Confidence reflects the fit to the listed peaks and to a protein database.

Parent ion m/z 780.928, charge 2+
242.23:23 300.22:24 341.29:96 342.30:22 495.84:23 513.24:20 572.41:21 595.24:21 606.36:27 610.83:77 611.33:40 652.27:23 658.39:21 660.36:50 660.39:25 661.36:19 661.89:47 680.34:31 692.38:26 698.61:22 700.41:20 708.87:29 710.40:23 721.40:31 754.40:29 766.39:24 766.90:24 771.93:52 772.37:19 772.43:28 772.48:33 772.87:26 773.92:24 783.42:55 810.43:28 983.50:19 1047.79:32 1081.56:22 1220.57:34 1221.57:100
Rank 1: IKVPQNQNGKSKGY
Reliability: 85%
Close rivals: none found
Formula: C68H113N21O21
Calculated mass: 1559.8420 Da
Share of listed intensity explained: 33%
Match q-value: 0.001
Ion assignments:
b2: 242.23
b3: 341.29
y11++: 610.83
a6: 652.27
y12++: 660.36
b12++: 661.89
b6: 680.34
parent-H2O++: 771.93
y11: 1220.57

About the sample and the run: The sample was taken from Homo sapiens. Conditions of this sample: material: neural retina; clinical group: healthy (no visual impairment). The enzyme used for digestion was chymotrypsin. Source instrument: timsTOF Pro 2. MS2 resolution: low (0.5 m/z tolerance).